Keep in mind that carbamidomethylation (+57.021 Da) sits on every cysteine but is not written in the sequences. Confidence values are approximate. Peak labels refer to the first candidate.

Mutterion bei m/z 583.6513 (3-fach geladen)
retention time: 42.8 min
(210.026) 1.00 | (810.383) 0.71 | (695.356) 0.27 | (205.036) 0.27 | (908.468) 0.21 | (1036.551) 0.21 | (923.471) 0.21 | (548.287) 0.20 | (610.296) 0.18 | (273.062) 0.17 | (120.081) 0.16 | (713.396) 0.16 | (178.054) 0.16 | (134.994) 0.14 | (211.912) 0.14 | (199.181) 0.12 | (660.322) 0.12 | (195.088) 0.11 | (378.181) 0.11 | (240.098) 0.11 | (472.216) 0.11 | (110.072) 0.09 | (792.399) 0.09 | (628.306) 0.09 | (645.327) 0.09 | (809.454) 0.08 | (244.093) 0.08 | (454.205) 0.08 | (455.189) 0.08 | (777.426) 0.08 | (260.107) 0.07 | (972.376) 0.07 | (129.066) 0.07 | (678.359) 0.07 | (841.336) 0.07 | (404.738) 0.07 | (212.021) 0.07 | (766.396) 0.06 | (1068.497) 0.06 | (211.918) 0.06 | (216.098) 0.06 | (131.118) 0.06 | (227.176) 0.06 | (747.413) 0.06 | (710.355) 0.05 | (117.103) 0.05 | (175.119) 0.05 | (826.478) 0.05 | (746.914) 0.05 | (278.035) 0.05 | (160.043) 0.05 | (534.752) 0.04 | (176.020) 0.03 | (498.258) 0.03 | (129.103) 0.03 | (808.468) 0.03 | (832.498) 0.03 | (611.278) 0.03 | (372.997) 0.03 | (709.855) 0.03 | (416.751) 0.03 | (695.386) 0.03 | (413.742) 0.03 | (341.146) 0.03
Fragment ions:
378.181  y(3)+
548.287  y(5)+
695.356  y(6)+
810.383  y(7)+
923.471  y(8)+
1036.551  y(9)+
713.396  b(5)+
826.478  b(6)+
413.742  b(6)++
766.396  b(12)++
129.103  y(1)-H2O+
695.386  b(5)-H2O+
808.468  b(6)-H2O+
809.454  b(6)-NH3+
404.738  b(6)-H2O++
110.072  imm H
120.081  imm F
Sequence: (+43.01)-YHKLKLIDFGLCAK
Reliability: 0.90
Close rivals: -
Modifications: carbamylation on the N-terminus
Share of listed intensity explained: 34%
From protein: Maternal embryonic leucine zipper kinase (MELK, Q14680)
Residues: 143-156
Observed mass: 1747.932 Da
Order not fixed by the main ion series: Y1-K5, G10-L11, A13-K14

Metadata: The sample is from Homo sapiens. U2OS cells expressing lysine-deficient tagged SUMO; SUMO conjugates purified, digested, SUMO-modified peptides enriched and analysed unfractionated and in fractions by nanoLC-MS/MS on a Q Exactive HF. Sample conditions: strain: U2OS; material: cells; method: Q Exactive HF; fraction: F5. The peptide ions were fragmented by HCD.